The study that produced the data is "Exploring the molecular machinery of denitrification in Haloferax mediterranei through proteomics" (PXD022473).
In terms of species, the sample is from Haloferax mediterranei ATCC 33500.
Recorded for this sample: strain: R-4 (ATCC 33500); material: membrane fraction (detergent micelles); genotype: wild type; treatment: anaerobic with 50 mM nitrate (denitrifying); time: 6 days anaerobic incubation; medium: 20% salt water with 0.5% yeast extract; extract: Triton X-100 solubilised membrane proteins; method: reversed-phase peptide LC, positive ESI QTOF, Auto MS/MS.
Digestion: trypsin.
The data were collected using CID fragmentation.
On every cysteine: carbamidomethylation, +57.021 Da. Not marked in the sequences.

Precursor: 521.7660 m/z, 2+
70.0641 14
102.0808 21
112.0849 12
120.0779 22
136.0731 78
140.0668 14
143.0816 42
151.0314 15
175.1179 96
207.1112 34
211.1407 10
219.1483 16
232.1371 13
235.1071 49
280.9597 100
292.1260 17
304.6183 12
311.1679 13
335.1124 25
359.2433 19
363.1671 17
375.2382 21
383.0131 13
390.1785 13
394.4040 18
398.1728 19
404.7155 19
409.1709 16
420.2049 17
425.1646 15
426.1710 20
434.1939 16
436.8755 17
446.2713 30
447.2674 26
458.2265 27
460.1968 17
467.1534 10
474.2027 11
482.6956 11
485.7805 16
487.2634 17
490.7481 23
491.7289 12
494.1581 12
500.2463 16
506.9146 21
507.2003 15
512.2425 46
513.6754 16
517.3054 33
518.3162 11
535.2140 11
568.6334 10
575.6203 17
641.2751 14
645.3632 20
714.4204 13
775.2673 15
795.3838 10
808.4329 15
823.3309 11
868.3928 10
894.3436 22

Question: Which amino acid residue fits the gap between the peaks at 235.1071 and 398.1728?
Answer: Peak-to-peak difference 163.0657; matches tyrosine (Y), residue mass 163.0633.

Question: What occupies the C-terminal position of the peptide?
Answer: Arginine, symbol R.

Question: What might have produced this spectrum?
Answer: YAYQAASLR
Certainty: probable
Also possible: none in contention

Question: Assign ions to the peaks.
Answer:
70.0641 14 none
102.0808 21 none
112.0849 12 none
120.0779 22 none
136.0731 78 immonium Y
140.0668 14 none
143.0816 42 none
151.0314 15 none
175.1179 96 y1
207.1112 34 a2
211.1407 10 none
219.1483 16 none
232.1371 13 none
235.1071 49 b2
280.9597 100 none
292.1260 17 none
304.6183 12 none
311.1679 13 none
335.1124 25 none
359.2433 19 none
363.1671 17 AYQ internal
375.2382 21 y3
383.0131 13 none
390.1785 13 none
394.4040 18 none
398.1728 19 b3
404.7155 19 y7²⁺
409.1709 16 none
420.2049 17 none
425.1646 15 none
426.1710 20 none
434.1939 16 none
436.8755 17 none
446.2713 30 y4
447.2674 26 none
458.2265 27 none
460.1968 17 none
467.1534 10 none
474.2027 11 none
482.6956 11 none
485.7805 16 none
487.2634 17 none
490.7481 23 none
491.7289 12 none
494.1581 12 none
500.2463 16 none
506.9146 21 none
507.2003 15 none
512.2425 46 none
513.6754 16 none
517.3054 33 y5
518.3162 11 none
535.2140 11 none
568.6334 10 none
575.6203 17 none
641.2751 14 none
645.3632 20 y6
714.4204 13 none
775.2673 15 none
795.3838 10 none
808.4329 15 y7
823.3309 11 none
868.3928 10 none
894.3436 22 none